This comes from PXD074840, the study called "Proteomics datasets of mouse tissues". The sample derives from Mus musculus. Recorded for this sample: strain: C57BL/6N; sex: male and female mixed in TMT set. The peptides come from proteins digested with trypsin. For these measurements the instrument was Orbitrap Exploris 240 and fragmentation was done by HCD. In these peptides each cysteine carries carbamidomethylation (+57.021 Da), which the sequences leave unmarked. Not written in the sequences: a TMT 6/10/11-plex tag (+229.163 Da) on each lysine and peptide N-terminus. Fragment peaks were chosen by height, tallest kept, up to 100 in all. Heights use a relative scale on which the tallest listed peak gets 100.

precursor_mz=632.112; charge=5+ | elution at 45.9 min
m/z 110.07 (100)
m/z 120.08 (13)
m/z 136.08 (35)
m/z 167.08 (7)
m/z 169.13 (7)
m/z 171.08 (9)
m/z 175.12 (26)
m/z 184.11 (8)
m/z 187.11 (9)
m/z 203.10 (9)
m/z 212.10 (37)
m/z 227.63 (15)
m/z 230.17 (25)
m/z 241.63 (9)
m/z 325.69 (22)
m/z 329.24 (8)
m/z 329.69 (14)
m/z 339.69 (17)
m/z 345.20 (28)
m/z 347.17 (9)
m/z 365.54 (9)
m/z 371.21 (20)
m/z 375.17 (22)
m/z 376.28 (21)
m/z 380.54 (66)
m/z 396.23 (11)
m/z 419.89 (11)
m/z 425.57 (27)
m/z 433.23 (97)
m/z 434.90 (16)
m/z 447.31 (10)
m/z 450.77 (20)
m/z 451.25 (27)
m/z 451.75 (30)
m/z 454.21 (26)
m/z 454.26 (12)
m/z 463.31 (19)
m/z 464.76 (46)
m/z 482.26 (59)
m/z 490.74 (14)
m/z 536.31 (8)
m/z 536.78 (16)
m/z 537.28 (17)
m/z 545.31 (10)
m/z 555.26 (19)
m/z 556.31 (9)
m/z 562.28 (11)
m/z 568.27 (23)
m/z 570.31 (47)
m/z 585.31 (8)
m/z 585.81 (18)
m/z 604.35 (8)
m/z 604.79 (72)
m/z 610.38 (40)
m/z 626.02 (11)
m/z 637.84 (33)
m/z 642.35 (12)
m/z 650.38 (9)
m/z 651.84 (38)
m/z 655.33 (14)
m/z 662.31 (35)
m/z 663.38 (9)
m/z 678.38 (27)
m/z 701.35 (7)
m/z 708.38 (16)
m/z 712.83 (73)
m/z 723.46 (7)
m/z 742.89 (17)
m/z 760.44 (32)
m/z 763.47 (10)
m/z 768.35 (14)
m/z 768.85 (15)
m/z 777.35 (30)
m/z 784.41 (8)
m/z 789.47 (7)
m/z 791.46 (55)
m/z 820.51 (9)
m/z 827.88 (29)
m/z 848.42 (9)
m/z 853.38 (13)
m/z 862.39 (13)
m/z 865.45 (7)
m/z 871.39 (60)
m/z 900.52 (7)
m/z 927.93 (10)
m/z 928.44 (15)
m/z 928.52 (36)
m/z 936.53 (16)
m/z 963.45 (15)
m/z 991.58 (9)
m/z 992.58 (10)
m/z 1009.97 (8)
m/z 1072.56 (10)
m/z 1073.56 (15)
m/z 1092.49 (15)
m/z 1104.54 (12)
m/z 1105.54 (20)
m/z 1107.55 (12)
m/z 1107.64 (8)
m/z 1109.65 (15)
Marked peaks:
m/z 110.07: imm H
m/z 120.08: imm F
m/z 136.08: imm Y
m/z 175.12: y1
m/z 184.11: int(PN-CO)
m/z 212.10: int(PN)
m/z 230.17: whole tag
m/z 241.63: b2++
m/z 339.69: b4++
m/z 345.20: b1
m/z 375.17: int(PNY)
m/z 380.54: b8+++
m/z 396.23: b5++
m/z 433.23: y6++
m/z 434.90: b9+++
m/z 454.26: a2
m/z 464.76: b6++
m/z 482.26: b2
m/z 490.74: y7++
m/z 555.26: y8++
m/z 562.28: y4
m/z 570.31: b8++
m/z 604.79: y9++
m/z 650.38: a4
m/z 651.84: b9++
m/z 662.31: y10++
m/z 678.38: b4
m/z 701.35: y5-NH3
m/z 708.38: b10++
m/z 712.83: y11++
m/z 742.89: b11-H2O++
m/z 763.47: a5
m/z 768.35: y12-H2O++
m/z 768.85: y12-H2O++ isotope
m/z 777.35: y12++
m/z 791.46: b5
m/z 827.88: y13++
m/z 848.42: y6-NH3
m/z 862.39: y14-H2O++
m/z 865.45: y6
m/z 871.39: y14++
m/z 900.52: a6
m/z 927.93: y15++
m/z 928.44: y15++ isotope
m/z 928.52: b6
m/z 963.45: y7-NH3
m/z 1092.49: y8-NH3
Candidate: DHPVIHPNYLSTETDVEDFRQCVR (prob. 99%)
Formula: C134[13C]4H211N38[15N]O44S | Matched intensity: 64% | Organism: Mus musculus | Residues the ladder does not order: P3-V4, P7-N8, F19-R20, Q21-V23